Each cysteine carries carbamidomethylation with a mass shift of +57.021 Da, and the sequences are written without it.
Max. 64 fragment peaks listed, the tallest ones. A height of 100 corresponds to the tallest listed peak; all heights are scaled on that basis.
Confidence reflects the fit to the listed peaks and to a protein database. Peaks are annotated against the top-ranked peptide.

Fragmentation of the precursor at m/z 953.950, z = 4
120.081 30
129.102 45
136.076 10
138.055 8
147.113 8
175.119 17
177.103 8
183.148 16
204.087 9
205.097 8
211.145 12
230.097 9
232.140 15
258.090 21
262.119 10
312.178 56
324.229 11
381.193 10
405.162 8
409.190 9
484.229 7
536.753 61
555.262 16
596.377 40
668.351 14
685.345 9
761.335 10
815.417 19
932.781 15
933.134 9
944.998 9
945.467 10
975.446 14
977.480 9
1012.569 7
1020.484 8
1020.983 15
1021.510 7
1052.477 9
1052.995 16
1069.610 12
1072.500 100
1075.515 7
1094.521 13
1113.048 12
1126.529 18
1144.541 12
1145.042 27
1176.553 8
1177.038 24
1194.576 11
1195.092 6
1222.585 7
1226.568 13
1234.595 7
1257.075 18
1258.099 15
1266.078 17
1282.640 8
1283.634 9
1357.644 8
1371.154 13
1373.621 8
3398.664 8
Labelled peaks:
y1 +R: 175.119
y2 +H: 312.178
y4 +GD: 484.229
y5 +A: 555.262
y6 +L: 668.351
y7 +F: 815.417
y8 +C: 975.446
y9 +P: 1072.500
y9^2+: 536.753
y11 +PI: 1282.640
y12^2+ +S: 685.345
b6: 596.377
b10: 1012.569
b11 +G: 1069.610
b22^2+: 1222.585
b23^2+ +S: 1266.078
b25^2+ +PI: 1371.154
y3-H2O: 409.190
y3-H2O^2+: 205.097
b23-H2O^2+: 1257.075
internal-PL-CO: 183.148
internal-PL: 211.145
internal-PC-CO: 230.097
internal-PC: 258.090
internal-PLL: 324.229
internal-PCF: 405.162
F immonium: 120.081
y11 isotope: 1283.634
Best match: SGKPLLPFATGPPTECM[Oxidation]RDENESPIPCFLAGDHR (fairly confident, 90%)
Modified residues: oxidation on M17
Monoisotopic mass: 3811.7757 Da
Explained intensity: 57%
Bonds covered: 13 of 33
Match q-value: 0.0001
Protein: Peroxidasin homolog (PXDN, Q92626)
Protein's organism: Homo sapiens
Order taken from the database: S1-L6, P7-T10, P12-E22, P24-I25, G31-D32

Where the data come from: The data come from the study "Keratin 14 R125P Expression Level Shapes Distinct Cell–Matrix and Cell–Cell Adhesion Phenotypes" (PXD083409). The origin of the sample is Homo sapiens. Sample details: material: integrin adhesion complexes from keratinocytes; time: 72 h culture; extract: DTBP-crosslinked integrin adhesion complex isolation, in-gel trypsin digestion. enzyme=trypsin. What were the spectra measured on? Q Exactive HF.